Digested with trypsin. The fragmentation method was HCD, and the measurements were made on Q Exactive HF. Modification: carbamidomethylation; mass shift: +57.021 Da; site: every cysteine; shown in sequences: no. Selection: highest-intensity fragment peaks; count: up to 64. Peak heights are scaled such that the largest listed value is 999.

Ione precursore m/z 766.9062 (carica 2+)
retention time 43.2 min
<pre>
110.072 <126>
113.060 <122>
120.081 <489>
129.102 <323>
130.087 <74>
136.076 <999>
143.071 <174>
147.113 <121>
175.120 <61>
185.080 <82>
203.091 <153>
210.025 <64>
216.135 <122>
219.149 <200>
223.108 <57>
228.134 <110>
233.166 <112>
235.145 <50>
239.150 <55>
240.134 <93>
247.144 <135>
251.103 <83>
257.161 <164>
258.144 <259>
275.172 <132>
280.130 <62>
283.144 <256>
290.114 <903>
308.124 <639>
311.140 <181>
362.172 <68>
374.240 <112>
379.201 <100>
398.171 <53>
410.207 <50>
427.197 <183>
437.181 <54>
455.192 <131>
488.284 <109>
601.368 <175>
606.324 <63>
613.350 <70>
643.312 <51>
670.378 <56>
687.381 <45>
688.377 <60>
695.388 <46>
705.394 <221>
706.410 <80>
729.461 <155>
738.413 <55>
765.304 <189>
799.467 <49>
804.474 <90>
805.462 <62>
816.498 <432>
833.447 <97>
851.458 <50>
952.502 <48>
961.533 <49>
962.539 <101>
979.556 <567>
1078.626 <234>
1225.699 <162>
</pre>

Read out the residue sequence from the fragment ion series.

Taking the precursor at m/z 766.9062 with its charge of 2+, we get a neutral mass of 1531.798 Da.

Take water plus a proton (19.018) as the start and read the y series from the C-terminus:
y1 147.113: +128.095 = K
y2 275.172: +128.059 = Q
y3 374.240: +99.068 = V
y4 488.284: +114.044 = N
y5 601.368: +113.084 = L/I
y6 729.461: +128.093 = K
y7 816.498: +87.037 = S
y8 979.556: +163.058 = Y
y9 1078.626: +99.070 = V
y10 1225.699: +147.073 = F
Spacing between the final y ion and MH+: 307.11 = a gap consistent with C(+57.02) + F

For the b series, read from the N-terminus and start from a proton (1.007):
b ion 308.124: +307.117 = a gap consistent with C(+57.02) + F
b ion 455.192: +147.068 = F

So far the sequence reads {307.117}FVYSKLNVQK, with masses in place of the unread parts. Each L may be isoleucine.

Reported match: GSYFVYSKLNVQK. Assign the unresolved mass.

The gap of 307.117 is GSY, calculated 307.117.
The whole peptide comes to 1531.803 Da, against 1531.798 measured.

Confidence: 0.99
Peak assignments:
ion	m/z
y1	147.113
y2	275.172
y3	374.240
y4	488.284
y5	601.368
y6	729.461
y7	816.498
y8	979.556
y9	1078.626
y10	1225.699
y10^2	613.350
b3	308.124
b4	455.192
y1-18	129.102
y1-17	130.087
y2-18	257.161
y2-17	258.144
y7-17	799.467
y8-17	962.539
b3-18	290.114
b4-18	437.181
a3	280.130
a4	427.197
internal-SK	216.135
internal-FV-28	219.149
internal-SY-28	223.108
internal-LN	228.134
internal-FV	247.144
internal-SY	251.103
internal-YF-28	283.144
internal-YF	311.140
internal-SYF	398.171
internal-YFV	410.207
imm F	120.081
imm Y	136.076